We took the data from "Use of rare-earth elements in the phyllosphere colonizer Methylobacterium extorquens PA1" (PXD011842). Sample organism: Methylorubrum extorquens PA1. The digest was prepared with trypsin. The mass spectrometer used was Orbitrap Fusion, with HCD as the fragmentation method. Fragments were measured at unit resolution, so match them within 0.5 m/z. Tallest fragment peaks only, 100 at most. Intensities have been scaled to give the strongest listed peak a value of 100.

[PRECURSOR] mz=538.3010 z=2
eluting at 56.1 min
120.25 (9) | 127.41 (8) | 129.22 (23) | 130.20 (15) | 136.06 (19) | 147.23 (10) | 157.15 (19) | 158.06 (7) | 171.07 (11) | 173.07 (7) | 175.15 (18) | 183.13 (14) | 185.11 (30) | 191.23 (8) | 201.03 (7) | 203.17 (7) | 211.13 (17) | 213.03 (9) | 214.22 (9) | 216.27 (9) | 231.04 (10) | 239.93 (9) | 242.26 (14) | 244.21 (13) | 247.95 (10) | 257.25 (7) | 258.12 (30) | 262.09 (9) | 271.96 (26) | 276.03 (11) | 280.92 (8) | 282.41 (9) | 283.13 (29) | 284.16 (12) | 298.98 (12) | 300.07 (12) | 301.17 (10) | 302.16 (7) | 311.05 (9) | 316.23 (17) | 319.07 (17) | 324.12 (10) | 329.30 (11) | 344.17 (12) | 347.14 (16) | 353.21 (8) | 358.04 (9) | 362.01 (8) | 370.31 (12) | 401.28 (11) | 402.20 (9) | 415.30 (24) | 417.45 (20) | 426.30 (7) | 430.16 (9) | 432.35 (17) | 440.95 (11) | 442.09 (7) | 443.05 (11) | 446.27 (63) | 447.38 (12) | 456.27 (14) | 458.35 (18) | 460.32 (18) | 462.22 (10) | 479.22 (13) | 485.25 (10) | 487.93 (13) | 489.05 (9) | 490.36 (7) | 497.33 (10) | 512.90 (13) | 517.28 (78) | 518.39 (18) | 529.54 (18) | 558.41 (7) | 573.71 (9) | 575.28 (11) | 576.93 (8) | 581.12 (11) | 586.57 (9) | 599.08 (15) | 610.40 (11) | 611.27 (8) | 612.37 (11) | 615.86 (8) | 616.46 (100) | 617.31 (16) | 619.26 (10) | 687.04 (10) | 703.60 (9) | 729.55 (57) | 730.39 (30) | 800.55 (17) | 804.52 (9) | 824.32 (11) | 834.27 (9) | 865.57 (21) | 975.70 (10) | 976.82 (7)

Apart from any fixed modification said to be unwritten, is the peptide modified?
No modification to report.

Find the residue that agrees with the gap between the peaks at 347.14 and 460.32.
The interval measures 113.18 and matches leucine or isoleucine (L/I), residue mass 113.08.

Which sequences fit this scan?
  GSMALVAGLTR, 99%

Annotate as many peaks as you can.
616.46 is y_6, 517.28 is y_5, 446.27 is y_4, 729.55 is y_7, 258.12 is b_3-H2O, 730.39 is y_7 iso1, 157.15 is y_1-H2O, 518.39 is y_5 iso1, 175.15 is y_1, 529.54 is parent-H2O(2+), 460.32 is b_5, 800.55 is y_8, 617.31 is y_6 iso1, 347.14 is b_4, 447.38 is y_4 iso1, 612.37 is b_7-H2O

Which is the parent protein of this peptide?
Uncharacterized protein (KEC54_03010, A0A2N9AYG2), residues 20 to 30.

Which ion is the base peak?
The ion y_6 gives the peak at m/z 616.46; it corresponds to the last 6 residues (VAGLTR), charge 1+.

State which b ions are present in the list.
b4 and b5.

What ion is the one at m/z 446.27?
Peak at m/z 446.27, assigned y_4: the last 4 residues (GLTR), charge 1+.